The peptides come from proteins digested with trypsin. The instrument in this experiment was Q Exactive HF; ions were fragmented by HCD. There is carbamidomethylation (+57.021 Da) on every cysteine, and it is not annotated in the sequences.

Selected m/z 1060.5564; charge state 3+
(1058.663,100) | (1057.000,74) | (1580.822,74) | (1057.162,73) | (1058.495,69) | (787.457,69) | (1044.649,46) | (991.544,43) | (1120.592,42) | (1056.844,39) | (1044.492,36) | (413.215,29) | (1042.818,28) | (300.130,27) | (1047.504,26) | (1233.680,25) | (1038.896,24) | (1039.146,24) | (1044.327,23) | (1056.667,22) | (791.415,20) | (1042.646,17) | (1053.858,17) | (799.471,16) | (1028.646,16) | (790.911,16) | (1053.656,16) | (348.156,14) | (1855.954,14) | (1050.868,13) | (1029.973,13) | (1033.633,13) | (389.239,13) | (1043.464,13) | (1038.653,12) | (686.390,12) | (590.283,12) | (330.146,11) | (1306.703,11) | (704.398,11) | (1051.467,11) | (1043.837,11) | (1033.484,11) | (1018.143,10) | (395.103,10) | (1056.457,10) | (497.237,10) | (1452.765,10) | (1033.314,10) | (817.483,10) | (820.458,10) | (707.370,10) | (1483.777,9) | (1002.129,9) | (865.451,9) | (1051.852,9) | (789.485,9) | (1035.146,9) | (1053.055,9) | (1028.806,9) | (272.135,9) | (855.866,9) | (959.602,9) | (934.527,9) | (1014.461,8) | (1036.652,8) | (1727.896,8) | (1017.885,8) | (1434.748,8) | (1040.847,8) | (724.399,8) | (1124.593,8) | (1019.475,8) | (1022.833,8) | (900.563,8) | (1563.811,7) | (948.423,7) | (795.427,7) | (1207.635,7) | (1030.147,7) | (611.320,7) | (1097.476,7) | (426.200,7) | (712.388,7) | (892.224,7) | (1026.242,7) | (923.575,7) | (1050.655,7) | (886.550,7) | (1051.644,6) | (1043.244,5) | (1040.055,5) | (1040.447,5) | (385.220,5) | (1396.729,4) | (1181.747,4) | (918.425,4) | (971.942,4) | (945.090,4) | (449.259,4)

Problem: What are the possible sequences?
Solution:
1. NANLPTLLSEATVGAFPSYIEGFPTSILEK (0.99)

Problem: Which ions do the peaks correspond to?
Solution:
389.239	y3
787.457	y7
934.527	y8
991.544	y9
1120.592	y10
1233.680	y11
1396.729	y12
1483.777	y13
1580.822	y14
790.911	y14^2
1727.896	y15
1855.954	y17
300.130	b3
413.215	b4
611.320	b6
724.399	b7
1124.593	b11
1452.765	b15
385.220	y7-H2O^2
1563.811	y14-NH3
707.370	b7-NH3
820.458	b8-NH3
1207.635	b12-H2O
1306.703	b13-H2O
1434.748	b15-H2O
272.135	a3
330.146	int(PSY-H2O)
348.156	int(PSY)
590.283	int(PSYIE)
791.415	y14^2 iso1

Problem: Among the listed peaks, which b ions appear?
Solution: b3, b4, b6, b7, b11 and b15.

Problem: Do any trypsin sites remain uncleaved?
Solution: None.

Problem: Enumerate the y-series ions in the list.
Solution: y3, y7, y8, y9, y10, y11, y12, y13, y14, y15 and y17.